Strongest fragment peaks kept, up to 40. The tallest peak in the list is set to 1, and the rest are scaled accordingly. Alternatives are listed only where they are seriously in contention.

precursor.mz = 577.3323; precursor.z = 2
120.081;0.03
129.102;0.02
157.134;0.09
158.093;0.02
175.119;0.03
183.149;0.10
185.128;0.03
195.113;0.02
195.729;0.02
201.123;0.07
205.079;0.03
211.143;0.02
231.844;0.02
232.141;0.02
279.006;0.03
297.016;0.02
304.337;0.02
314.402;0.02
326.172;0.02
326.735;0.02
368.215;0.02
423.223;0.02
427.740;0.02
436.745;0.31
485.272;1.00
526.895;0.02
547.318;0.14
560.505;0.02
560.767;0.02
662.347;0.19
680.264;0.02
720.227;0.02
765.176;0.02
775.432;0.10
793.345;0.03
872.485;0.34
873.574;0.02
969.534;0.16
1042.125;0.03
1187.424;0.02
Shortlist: {"AIPPIDTTIGR": "99%"}
Mods: none | Chemical formula: C51H88N14O16 | Monoisotopic mass: 1152.6503 Da | Precursor mass error: -0.2 ppm | Bonds covered: 7 of 10 | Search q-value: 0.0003 | From protein: DUF11 domain-containing protein (THSYN_08315, A0A2K8U5U5) | Observed mass: 1152.650 Da
Fragment annotation:
485.272 → y9++
872.485 → y8
436.745 → y8++
662.347 → y6
969.534 → y9
547.318 → y5
183.149 → internal IP-CO
775.432 → y7
157.134 → a2
175.119 → y1
185.128 → b2
427.740 → y8-H2O++
423.223 → internal PPID
326.172 → internal PID
232.141 → y2
195.113 → internal PP
211.143 → internal IP
158.093 → y1-NH3

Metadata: Species sampled: Candidatus Thiodictyon syntrophicum str. Cad16. Sample conditions: strain: Cad16T; genome: GCA_002813775.1; material: cells from in situ dialysis bag culture; medium: autotrophic Pfennig's medium II; setting: Lake Cadagno chemocline, in situ. The digesting enzyme was trypsin. The spectra come from Q Exactive, and fragmentation was by HCD.